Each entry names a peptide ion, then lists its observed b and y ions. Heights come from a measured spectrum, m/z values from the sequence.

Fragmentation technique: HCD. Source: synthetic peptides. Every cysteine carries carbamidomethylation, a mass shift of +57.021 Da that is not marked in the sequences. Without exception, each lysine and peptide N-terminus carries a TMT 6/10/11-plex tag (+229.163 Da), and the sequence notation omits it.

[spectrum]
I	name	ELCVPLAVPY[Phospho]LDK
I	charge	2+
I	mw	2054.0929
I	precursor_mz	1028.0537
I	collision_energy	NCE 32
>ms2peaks
359.213 (25) (b1), 376.276 (68) (y1), 472.297 (19) (b2), 491.303 (10) (y2), 604.387 (4) (y3),
632.328 (72) (b3), 662.859 (2) (y9^2), 731.396 (100) (b4), 828.449 (4) (b5), 847.416 (1) (y4),
941.533 (17) (b6), 944.469 (95) (y5), 1012.570 (35) (b7), 1043.538 (23) (y6), 1111.638 (44) (b8),
1114.575 (13) (y7), 1324.712 (48) (y9), 1423.780 (4) (y10), 1583.811 (2) (y11), 1679.832 (5) (b12),
1696.895 (2) (y12)

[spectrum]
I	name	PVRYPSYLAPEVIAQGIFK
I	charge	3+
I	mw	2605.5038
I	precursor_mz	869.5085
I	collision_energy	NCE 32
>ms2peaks
291.700 (2) (b3^2), 376.276 (34) (y1), 411.258 (5) (y5^2), 446.776 (2) (y6^2), 523.344 (64) (y2),
546.806 (9) (b7^2), 552.853 (2) (y8^2), 582.393 (2) (b3), 603.348 (30) (b8^2), 636.428 (18) (y3),
638.866 (71) (b9^2), 665.900 (10) (y10^2), 687.393 (6) (b10^2), 693.450 (87) (y4), 745.456 (2) (b4),
751.914 (94) (b11^2), 801.448 (100) (b12^2), 821.508 (41) (y5), 857.990 (69) (b13^2), 892.545 (64) (y6),
893.509 (57) (b14^2), 957.538 (22) (b15^2), 986.049 (15) (b16^2), 1005.629 (23) (y7), 1042.591 (8) (b17^2),
1092.604 (3) (b7), 1104.698 (6) (y8), 1205.688 (6) (b8), 1233.740 (2) (y9), 1276.725 (28) (b9),
1330.793 (10) (y10), 1502.820 (3) (b11), 1601.889 (4) (b12), 1786.010 (2) (b14)

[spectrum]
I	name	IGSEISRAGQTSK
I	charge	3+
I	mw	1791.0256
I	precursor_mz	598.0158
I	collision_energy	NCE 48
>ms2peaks
343.254 (38) (b1), 376.276 (49) (y1), 400.276 (32) (b2), 463.308 (50) (y2), 487.308 (43) (b3),
564.355 (37) (y3), 588.849 (5) (y9^2), 616.350 (100) (b4), 692.414 (6) (y4), 725.397 (6) (y12^2),
729.434 (18) (b5), 749.435 (17) (y5), 816.466 (7) (b6), 820.473 (14) (y6)

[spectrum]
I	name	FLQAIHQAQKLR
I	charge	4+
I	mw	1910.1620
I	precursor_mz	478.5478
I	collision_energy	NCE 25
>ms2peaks
175.119 (4) (y1), 370.563 (33) (y7^3), 377.239 (5) (b1), 387.263 (2) (y4^2), 408.258 (10) (y8^3),
422.782 (14) (y5^2), 431.937 (3) (y9^3), 470.284 (12) (b6^2), 486.811 (38) (y6^2), 490.323 (10) (b2),
534.314 (5) (b7^2), 541.996 (4) (b10^3), 555.341 (100) (y7^2), 569.832 (1) (b8^2), 579.691 (9) (b11^3),
611.883 (17) (y8^2), 618.381 (16) (b3), 647.401 (19) (y9^2), 689.418 (41) (b4), 711.431 (1) (y10^2),
767.973 (1) (y11^2), 802.502 (18) (b5), 844.557 (1) (y5)